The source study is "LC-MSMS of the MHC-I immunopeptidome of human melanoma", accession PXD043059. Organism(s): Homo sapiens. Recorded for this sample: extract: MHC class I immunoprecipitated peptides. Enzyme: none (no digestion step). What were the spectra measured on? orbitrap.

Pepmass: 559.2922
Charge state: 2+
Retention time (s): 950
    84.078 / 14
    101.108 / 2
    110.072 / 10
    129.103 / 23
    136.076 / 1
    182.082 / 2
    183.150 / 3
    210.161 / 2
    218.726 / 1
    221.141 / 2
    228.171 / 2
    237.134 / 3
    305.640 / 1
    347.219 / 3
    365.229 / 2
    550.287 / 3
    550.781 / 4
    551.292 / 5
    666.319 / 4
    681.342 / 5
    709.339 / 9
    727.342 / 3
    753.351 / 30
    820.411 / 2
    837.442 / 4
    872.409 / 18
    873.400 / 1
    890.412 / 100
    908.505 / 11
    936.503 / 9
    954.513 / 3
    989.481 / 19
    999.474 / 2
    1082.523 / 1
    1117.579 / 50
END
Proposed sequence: KVHSDRNVY (99%)
Bonds covered: 7 of 8; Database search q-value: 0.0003; Source protein: Epsilon-sarcoglycan (SGCE, O43556); Location: 43-51; Order not fixed by the main ion series: R6-N7
Peak labels:
a1 101.108
imm. H 110.072
imm. Y 136.076
y1 182.082
b2-H2O 210.161
b2 228.171
int. VH 237.134
b3-H2O 347.219
b3 365.229
p-H2O++ 550.287
p-NH3++ 550.781
y4 551.292
y5 666.319
y6 753.351
b7-NH3 820.411
b7 837.442
y7-H2O 872.409
y7-NH3 873.400
y7 890.412
a8 908.505
b8 936.503
y8 989.481
p 1117.579